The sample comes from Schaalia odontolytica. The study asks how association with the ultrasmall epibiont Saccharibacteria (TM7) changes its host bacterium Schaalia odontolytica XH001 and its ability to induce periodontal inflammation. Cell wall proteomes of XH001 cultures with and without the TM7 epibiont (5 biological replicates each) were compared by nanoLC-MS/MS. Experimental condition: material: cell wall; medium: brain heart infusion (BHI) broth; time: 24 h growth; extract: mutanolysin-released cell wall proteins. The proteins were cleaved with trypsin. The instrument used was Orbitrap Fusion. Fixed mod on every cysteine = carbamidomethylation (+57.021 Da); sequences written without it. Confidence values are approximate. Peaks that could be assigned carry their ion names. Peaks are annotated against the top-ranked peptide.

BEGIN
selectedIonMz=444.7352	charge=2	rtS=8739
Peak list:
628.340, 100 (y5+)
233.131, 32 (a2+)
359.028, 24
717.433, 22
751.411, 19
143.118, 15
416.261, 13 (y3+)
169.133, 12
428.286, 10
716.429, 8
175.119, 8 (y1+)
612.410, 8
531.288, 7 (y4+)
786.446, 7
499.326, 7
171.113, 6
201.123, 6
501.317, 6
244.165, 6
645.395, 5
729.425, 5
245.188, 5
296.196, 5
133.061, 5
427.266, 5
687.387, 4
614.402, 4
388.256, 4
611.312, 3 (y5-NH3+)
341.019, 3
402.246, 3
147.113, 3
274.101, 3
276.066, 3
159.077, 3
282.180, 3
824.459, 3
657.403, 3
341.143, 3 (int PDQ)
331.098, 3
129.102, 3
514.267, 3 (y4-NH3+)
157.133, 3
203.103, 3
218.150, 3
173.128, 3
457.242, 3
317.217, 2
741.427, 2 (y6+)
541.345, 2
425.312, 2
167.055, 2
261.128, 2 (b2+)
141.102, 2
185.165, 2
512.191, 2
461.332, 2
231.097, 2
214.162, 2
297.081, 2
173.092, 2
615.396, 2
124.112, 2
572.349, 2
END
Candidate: M[Oxidation]LPDQIR (98%)
Chemical formula: C37H65N11O12S
Calculated monoisotopic mass: 887.4535 Da
Bonds covered: 5 of 6
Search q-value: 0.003